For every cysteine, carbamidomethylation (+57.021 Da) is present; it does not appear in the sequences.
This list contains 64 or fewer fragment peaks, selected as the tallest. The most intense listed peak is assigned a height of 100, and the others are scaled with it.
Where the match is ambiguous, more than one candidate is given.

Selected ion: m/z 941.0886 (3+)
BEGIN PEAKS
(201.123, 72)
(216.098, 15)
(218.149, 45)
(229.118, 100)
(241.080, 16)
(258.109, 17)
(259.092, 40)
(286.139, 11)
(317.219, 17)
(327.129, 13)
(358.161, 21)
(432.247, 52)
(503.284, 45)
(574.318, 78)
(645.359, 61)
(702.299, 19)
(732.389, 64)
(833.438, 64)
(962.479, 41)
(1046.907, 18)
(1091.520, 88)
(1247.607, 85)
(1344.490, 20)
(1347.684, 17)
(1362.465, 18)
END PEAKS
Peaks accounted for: 229.118 [b2], 1091.520 [y11], 1247.607 [y13], 574.318 [y6], 201.123 [a2], 732.389 [y8], 833.438 [y9], 645.359 [y7], 432.247 [y4], 218.149 [y2], 503.284 [y5], 962.479 [y10], 259.092 [int. EE], 358.161 [b3], 1344.490 [b12-H2O], 702.299 [b6], 258.109 [int. QE], 317.219 [y3], 241.080 [int. EE-H2O], 216.098 [int. SQ], 286.139 [int. GVE]
Top hit: VEESQEDDDNNSLVGVEETSAAADVAK
Estimated probability: 99%
Other contenders: -
Modified residues: none
Chemical formula: C113H181N31O53
Bond coverage: 14 of 26
Residues whose order the peaks leave open: V1-E2, S4-E6, D7-V14, G15-V16, A26-K27

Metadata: The analysed material came from Glycine max. Sample details: material: leaf; setting: growth chamber, vermiculite; time: 28 days after planting. Protease for the digest: trypsin. Run on Q Exactive HF.